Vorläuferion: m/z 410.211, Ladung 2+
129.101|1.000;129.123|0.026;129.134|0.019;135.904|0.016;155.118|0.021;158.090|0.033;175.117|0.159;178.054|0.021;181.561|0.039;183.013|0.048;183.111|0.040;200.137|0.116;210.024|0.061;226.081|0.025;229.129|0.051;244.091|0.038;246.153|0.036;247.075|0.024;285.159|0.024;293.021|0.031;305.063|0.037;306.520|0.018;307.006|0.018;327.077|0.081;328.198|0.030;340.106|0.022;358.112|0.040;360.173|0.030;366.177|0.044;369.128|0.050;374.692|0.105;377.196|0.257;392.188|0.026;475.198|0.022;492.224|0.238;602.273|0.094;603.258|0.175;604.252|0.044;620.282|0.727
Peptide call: AKQDMAR (confidence 99%)
Molecular formula: C32H58N12O11S
Calculated mass: 818.4069 Da
Matched intensity: 57%
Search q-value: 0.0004
Neutral mass: 818.407 Da
Residues whose order the peaks leave open: none
Marked peaks: 620.282 [y5] | 377.196 [y3] | 492.224 [y4] | 603.258 [y5-NH3] | 175.117 [y1] | 200.137 [b2] | 374.692 [y6++] | 602.273 [y5-H2O] | 229.129 [y2-NH3] | 366.177 [y6-NH3++] | 183.111 [b2-NH3] | 244.091 [int(QD)] | 246.153 [y2] | 158.090 [y1-NH3] | 328.198 [b3] | 360.173 [y3-NH3] | 247.075 [int(DM)] | 475.198 [y4-NH3]

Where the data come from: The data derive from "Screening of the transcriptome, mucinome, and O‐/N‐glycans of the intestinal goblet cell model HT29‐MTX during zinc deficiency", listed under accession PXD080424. Sample species: Homo sapiens. Enzymatic digestion was performed using trypsin. Fragment spectra were generated by HCD and measured on Orbitrap Eclipse.